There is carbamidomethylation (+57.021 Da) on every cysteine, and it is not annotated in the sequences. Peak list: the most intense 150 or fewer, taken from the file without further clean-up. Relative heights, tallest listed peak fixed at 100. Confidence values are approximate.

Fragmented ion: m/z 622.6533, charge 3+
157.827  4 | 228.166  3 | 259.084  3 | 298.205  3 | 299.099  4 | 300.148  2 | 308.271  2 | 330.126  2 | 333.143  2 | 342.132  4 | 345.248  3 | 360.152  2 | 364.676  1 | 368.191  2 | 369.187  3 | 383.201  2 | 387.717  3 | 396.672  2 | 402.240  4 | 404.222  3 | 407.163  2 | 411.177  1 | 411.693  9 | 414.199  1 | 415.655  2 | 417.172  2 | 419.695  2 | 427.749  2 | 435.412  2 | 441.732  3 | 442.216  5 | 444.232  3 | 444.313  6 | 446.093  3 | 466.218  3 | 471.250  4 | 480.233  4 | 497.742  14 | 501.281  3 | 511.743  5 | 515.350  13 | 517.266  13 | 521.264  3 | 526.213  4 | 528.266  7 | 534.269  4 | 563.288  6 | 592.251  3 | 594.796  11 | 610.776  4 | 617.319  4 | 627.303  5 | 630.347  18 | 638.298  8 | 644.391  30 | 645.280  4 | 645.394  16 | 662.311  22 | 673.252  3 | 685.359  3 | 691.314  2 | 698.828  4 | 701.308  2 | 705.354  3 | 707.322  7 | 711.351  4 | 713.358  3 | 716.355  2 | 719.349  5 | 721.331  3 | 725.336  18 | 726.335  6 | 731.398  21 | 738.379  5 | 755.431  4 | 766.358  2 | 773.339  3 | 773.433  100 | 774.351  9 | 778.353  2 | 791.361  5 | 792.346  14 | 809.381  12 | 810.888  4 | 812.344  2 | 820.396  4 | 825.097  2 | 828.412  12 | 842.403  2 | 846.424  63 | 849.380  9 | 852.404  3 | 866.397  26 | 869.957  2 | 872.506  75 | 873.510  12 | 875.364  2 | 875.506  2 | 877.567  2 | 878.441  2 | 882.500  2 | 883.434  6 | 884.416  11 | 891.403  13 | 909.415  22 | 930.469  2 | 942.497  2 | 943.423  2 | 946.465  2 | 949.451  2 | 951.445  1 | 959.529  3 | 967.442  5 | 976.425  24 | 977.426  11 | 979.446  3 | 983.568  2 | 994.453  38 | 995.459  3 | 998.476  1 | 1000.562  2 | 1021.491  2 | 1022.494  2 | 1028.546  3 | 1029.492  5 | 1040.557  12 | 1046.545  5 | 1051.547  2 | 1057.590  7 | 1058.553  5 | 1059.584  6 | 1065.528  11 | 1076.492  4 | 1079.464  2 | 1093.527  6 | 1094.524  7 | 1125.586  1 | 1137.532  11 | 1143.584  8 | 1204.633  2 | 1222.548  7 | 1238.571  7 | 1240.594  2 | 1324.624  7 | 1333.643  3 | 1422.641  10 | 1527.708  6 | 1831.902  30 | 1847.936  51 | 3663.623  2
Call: QKFEEFGQVEEAVVVK
Probability correct: 0.99
Formula: C85H132N20O27
Calculated mass: 1864.9571 Da
Share of listed intensity explained: 45%
Bond coverage: 11 of 15
Species: Periconia digitata
Precursor neutral mass: 1864.938 Da
Residues the ladder does not order: Q1-F3, V15-K16
Identified fragments: 330.126 [internal EEA]; 345.248 [y3]; 396.672 [b6-NH3(2+)]; 404.222 [b3]; 427.749 [y8-H2O(2+)]; 444.313 [y4]; 497.742 [b8(2+)]; 515.350 [y5]; 644.391 [y6]; 645.280 [b5-NH3]; 645.394 [y6 iso1]; 662.311 [b5]; 755.431 [y7-H2O]; 773.433 [y7]; 791.361 [b6-H2O]; 792.346 [b6-NH3]; 809.381 [b6]; 810.888 [b14(2+)]; 849.380 [b7-NH3]; 866.397 [b7]; 872.506 [y8]; 873.510 [y8 iso1]; 976.425 [b8-H2O]; 977.426 [b8-H2O iso1]; 994.453 [b8]; 995.459 [b8 iso1]; 1000.562 [y9]; 1040.557 [y10-NH3]; 1057.590 [y10]; 1065.528 [a9]; 1076.492 [b9-NH3]; 1093.527 [b9]; 1094.524 [b9 iso1]; 1204.633 [y11]; 1222.548 [b10]; 1422.641 [b12]

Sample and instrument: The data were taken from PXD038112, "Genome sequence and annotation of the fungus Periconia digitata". The material is from Periconia digitata. Recorded for this sample: strain: Y3 (CNCM I-4278); material: mycelium. Enzyme used for proteolysis: trypsin. Instrument | timsTOF Pro.